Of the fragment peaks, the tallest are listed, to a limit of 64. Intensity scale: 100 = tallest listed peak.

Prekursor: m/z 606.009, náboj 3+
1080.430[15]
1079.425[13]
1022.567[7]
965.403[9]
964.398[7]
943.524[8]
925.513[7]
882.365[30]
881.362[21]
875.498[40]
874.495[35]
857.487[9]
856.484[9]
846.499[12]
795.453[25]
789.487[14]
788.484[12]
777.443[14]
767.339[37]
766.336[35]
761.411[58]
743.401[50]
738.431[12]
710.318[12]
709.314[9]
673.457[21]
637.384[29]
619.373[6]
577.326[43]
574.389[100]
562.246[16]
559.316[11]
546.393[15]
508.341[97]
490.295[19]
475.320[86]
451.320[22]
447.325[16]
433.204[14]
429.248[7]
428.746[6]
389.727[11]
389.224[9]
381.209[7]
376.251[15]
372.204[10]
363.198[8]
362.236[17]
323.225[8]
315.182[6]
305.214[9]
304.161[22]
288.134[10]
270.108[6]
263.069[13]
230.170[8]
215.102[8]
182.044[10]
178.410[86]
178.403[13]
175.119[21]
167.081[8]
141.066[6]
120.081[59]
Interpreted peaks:
120.081: Imm-F
305.214: cleaved tag
376.251: b1+
389.224: y5-H2O++
451.320: y1+
490.295: b2+
508.341: y2+
559.316: b3-H2O+
577.326: b3+
619.373: y3-H2O+
637.384: y3+
738.431: y4+
743.401: b5-H2O+
761.411: b5+
777.443: y5-H2O+
795.453: y5+
846.499: a6+
856.484: b6-H2O+
857.487: b6-H2O+ iso1
874.495: b6+
Peptide call: [+304.2071]-ANSPSLFGTEGK[+304.2071]
Confidence in the match: 0.99
Explained intensity: 40%
Cleavages seen: 10 of 11
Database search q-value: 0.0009
Protein match: SH3 domain-containing kinase-binding protein 1 (SH3KBP1, Q96B97)
Position in protein: 585-596
Taxon: Homo sapiens
Observed mass: 1815.005 Da
Residues the ladder does not order: P4-S5

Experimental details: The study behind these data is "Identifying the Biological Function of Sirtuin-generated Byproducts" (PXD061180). Species of origin: Homo sapiens. Sample conditions: strain: HCT116; material: cell lysate; extract: soluble fraction after 48-58 °C heat gradient; multiplexed treatments: water control, O-acetyl-ADP-ribose, ADP-ribose, nicotinamide, NAD, AMP (1 mM each). Proteolysis was carried out with trypsin. The spectra come from Orbitrap Fusion Lumos, and fragmentation was by HCD.